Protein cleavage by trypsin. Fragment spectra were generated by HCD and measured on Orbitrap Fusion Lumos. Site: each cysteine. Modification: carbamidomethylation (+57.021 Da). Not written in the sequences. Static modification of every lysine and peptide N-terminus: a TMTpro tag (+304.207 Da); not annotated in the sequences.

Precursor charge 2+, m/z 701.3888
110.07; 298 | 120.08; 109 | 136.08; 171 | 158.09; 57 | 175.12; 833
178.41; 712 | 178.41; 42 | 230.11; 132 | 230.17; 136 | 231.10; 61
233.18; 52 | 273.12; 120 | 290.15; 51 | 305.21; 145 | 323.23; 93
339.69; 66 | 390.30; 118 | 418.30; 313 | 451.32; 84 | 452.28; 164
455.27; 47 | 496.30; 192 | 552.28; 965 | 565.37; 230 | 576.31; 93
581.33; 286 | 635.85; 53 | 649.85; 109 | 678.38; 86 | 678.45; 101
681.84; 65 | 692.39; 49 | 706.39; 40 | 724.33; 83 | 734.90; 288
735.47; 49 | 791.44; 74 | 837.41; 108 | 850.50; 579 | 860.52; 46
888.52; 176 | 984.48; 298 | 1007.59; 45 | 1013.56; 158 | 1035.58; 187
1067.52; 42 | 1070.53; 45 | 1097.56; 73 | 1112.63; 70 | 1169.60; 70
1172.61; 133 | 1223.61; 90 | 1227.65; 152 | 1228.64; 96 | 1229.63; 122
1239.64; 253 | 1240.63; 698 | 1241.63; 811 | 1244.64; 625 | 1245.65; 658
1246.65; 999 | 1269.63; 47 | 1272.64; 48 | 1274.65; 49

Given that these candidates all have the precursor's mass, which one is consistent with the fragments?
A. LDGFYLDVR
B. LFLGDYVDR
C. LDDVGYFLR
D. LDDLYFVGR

LFLGDYVDR, option B. The matched b and y ions number 5 for A, 14 for B, 4 for C and 4 for D.

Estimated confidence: very strong, 99%
Explained peaks:
ion	m/z
imm F	120.08
imm Y	136.08
y1-NH3	158.09
y1	175.12
y2-NH3	273.12
y2	290.15
whole tag	305.21
a1	390.30
b1	418.30
y4	552.28
b2	565.37
b3	678.45
prec-H2O²⁺	692.39
y6	724.33
b4	735.47
y7	837.41
b5	850.50
y8	984.48
b6	1013.56
b7	1112.63
b8	1227.65